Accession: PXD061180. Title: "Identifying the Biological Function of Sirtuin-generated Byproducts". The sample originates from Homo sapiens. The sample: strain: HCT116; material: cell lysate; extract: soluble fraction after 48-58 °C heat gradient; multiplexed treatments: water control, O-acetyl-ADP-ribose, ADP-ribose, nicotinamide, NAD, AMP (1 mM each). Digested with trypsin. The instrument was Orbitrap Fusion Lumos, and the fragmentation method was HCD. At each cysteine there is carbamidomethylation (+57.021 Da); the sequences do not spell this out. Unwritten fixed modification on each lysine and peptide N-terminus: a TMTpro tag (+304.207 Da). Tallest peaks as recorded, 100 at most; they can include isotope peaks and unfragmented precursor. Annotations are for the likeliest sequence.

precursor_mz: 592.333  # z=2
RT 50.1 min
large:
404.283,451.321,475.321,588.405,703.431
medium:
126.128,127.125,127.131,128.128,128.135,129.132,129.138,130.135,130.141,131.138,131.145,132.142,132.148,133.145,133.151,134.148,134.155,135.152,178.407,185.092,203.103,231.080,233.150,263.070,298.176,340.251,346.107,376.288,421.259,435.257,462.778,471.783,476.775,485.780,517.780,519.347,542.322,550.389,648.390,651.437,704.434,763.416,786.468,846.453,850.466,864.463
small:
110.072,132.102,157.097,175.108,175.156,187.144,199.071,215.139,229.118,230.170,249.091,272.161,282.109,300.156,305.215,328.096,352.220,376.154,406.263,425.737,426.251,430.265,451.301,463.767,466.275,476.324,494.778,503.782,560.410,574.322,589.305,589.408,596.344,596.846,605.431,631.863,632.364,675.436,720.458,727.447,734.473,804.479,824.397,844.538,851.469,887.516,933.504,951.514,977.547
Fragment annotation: y2 +TL = 233.150, b1 +V = 404.283, b2 +A = 475.321, b3 +L = 588.405, b4 +D = 703.431, b5 +M[Oxidation] = 850.466, b6 +T = 951.514, y2-H2O = 215.139, b5-CH4SO = 786.468, b6-CH4SO = 887.516, b6-H2O = 933.504, a1 = 376.288, a3 = 560.410, a4 = 675.436, TT-CO internal = 175.108, TT-H2O internal = 185.092, TT internal = 203.103, LD internal = 229.118, M[Oxidation]T-H2O internal = 231.080, M[Oxidation]T internal = 249.091, DM[Oxidation] internal = 263.070, ALD internal = 300.156, LDM[Oxidation] internal = 376.154, tag ion = 305.215, reporter = 126.128, reporter = 127.125, reporter = 127.131, reporter = 128.128, reporter = 128.135, reporter = 129.132, reporter = 129.138, reporter = 130.135, reporter = 130.141, reporter = 131.138, reporter = 131.145, reporter = 132.142, reporter = 132.148, reporter = 133.145, reporter = 133.151, reporter = 134.148, reporter = 134.155, reporter = 135.152, b2+i = 476.324, b3+i = 589.408, b4+i = 704.434, b5+i = 851.469
Interpretation: VALDM[Oxidation]TTL
Reliability: 99%
PTMs: oxidation on M5
Elemental formula: C45[13C]7H91N9[15N]2O17S
Monoisotopic mass: 1182.6491 Da
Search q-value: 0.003
Protein: 26S proteasome regulatory subunit 10B (PSMC6, P62333)
Residues: 98-105
Observed mass: 1182.651 Da
Order taken from the database: T7-L8